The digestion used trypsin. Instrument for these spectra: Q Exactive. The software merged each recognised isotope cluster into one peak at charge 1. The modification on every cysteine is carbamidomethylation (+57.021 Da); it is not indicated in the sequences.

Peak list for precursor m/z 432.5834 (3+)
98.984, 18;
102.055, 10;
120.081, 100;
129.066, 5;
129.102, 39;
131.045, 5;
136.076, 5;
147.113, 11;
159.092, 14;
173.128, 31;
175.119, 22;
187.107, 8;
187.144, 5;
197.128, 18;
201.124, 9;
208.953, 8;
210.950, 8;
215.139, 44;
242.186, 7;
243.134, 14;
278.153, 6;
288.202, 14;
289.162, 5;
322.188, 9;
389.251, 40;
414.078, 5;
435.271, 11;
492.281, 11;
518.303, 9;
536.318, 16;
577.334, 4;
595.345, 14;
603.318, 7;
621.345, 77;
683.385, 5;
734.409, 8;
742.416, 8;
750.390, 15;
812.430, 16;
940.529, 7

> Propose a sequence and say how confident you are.
1. EILKEFFTLR - 0.99

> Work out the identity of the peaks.
120.081: imm F; 215.139: a2; 389.251: y3; 175.119: y1; 812.430: y6; 536.318: y4; 595.345: b5-H2O; 288.202: y2; 243.134: b2; 102.055: a1; 518.303: y4-H2O; 742.416: b6-H2O; 242.186: int. LK; 940.529: y7; 683.385: y5

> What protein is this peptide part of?
DNA topoisomerase (ATP-hydrolyzing) (NEMVEDRAFT_v1g94148, A7RUU3), residues 209 to 218.